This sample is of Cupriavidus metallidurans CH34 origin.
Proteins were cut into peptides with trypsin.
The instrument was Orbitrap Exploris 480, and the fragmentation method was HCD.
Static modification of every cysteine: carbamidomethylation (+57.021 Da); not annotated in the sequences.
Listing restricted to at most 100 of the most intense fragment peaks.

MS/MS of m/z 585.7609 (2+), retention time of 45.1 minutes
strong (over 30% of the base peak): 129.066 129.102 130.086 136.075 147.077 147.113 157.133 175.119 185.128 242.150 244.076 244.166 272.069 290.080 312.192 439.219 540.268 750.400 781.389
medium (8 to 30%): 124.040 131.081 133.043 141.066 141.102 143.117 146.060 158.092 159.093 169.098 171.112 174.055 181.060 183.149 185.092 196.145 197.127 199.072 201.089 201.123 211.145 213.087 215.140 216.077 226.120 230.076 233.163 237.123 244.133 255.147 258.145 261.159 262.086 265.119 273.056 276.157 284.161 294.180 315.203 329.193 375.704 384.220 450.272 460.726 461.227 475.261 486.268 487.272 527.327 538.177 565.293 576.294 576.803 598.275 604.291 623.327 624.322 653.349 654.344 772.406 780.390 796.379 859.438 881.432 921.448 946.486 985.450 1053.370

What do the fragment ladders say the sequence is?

Precursor m/z 585.7609 at 2+ works out to 1169.507 Da neutral mass.

Stepping through the y ions from the C-terminus, beginning from water plus a proton (19.018):
y1 147.113: +128.095 = K
y2 276.157: +129.044 = E
y3 439.219: +163.062 = Y
y4 540.268: +101.049 = T
y5 653.349: +113.081 = L/I
y6 750.400: +97.051 = P
y7 881.432: +131.032 = M
From the end of the y ladder to the whole peptide (MH+): 289.08 = a gap (could be C(+57.02) + E, in either order)

Result: [289.08]MPLTYEK, incomplete where a mass is shown. L is written for L/I.

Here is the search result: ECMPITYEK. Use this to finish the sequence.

EC[Carbamidomethyl] weighs 289.073, for the gap of 289.08.
Whole peptide: calculated 1169.510 Da, measured 1169.507.

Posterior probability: 99%
Fragment assignments: 129.102 = y1-18, 130.086 = y1-17, 133.043 = imm. C(cam), 136.075 = imm. Y, 147.113 = y1, 258.145 = y2-18, 262.086 = a2, 272.069 = b2-18, 276.157 = y2, 290.080 = b2, 294.180 = internal-PIT-18, 312.192 = internal-PIT, 375.704 = y6^2, 439.219 = y3, 540.268 = y4, 653.349 = y5, 750.400 = y6, 881.432 = y7